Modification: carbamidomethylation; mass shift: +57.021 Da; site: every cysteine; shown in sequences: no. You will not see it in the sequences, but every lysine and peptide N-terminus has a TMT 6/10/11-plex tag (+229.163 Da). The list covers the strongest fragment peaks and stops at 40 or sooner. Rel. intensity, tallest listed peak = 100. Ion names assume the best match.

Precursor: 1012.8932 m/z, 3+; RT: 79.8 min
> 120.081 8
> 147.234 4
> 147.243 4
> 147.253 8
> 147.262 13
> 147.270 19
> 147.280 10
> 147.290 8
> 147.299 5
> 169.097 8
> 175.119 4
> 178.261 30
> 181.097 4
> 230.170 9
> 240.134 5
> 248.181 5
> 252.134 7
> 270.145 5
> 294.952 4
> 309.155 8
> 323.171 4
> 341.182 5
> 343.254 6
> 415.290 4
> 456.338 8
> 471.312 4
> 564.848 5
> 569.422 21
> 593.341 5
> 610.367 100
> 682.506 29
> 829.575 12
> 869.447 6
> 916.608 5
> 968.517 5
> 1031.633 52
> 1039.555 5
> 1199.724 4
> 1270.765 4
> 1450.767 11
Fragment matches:
175.119 y1
610.367 y6
869.447 y9
968.517 y10
1039.555 y11
1450.767 y16
343.254 b1
456.338 b2
569.422 b3
682.506 b4
829.575 b5
916.608 b6
1031.633 b7
1199.724 b9
1270.765 b10
593.341 y6-NH3
169.097 int PA
240.134 int PAA
252.134 int PGP
270.145 int APT
323.171 int PGPA
341.182 int APTA
120.081 immonium F
230.170 tag ion
Proposed sequence: LLLLFSDPAASASAPTAAAAVSGDPGPALR - very strong
PTMs: only the fixed ones | Monoisotopic mass: 3035.6494 Da | Mass error: +2.7 ppm | Bond coverage: 15 of 29 | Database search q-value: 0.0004 | Species: Cricetulus griseus | Precursor neutral mass: 3035.658 Da | Order not fixed by the main ion series: P8-A9, S11-A14, P15-A19, S22-D24, P25-L29

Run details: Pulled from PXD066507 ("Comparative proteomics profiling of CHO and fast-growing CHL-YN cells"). The specimen is from Cricetulus griseus. Sample details: tmt channels: CHO-K1-IgG cells, CHL-YN-IgG cells, lung tissue (triplicates); fraction: 23. Digested with trypsin. The spectra come from Orbitrap Fusion Lumos, and fragmentation was by HCD.